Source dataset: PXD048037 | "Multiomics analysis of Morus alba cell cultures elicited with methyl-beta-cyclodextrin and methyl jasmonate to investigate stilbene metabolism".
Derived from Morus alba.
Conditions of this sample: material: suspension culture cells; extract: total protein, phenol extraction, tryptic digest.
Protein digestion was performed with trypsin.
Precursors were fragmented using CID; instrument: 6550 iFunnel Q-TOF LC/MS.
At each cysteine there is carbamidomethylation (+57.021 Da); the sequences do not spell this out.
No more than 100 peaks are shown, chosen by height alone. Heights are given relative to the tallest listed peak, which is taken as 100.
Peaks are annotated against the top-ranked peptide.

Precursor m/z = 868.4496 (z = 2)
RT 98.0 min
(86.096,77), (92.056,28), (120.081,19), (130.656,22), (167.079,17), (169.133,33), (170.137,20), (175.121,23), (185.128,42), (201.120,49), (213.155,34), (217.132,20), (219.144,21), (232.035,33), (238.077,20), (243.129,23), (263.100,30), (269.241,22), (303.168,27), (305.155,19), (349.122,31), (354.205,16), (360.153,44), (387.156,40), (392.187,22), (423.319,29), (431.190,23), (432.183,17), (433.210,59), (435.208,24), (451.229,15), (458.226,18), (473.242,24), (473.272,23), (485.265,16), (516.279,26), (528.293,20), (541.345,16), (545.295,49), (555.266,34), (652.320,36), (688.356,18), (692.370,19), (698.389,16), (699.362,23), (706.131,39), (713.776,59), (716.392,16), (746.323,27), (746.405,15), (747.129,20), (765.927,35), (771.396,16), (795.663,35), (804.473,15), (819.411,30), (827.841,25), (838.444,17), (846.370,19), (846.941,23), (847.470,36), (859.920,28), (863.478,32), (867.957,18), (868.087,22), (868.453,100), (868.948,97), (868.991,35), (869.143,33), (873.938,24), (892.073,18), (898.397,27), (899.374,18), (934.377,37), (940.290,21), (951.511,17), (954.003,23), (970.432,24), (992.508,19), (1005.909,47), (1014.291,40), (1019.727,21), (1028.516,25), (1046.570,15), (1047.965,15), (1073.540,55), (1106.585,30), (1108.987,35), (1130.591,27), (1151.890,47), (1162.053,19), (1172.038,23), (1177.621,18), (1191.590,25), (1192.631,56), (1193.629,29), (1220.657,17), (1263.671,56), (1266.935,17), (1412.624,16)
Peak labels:
mz,ion
175.121,y(1) +R
545.295,y(4) +LQE
692.370,y(5) +F
863.478,y(6) +K[Carbamyl]
992.508,y(7) +E
1192.631,y(9) +SL
1263.671,y(10) +A
746.405,y(12)^2 +DI
360.153,b(3) +IMD
473.242,b(4) +I
1191.590,b(10)
868.453,parent^2
86.096,Imm-L/I
120.081,Imm-F
868.948,parent^2 isotope
1193.629,y(9) isotope
Candidates:
1. IMDIASLEK[Carbamyl]FLQER, 0.90
PTMs: carbamylation on K9
Error: -7.4 ppm
Matched intensity: 24%
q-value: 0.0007
Stretches of unproven order: I1-M2, S6-L7, L11-E13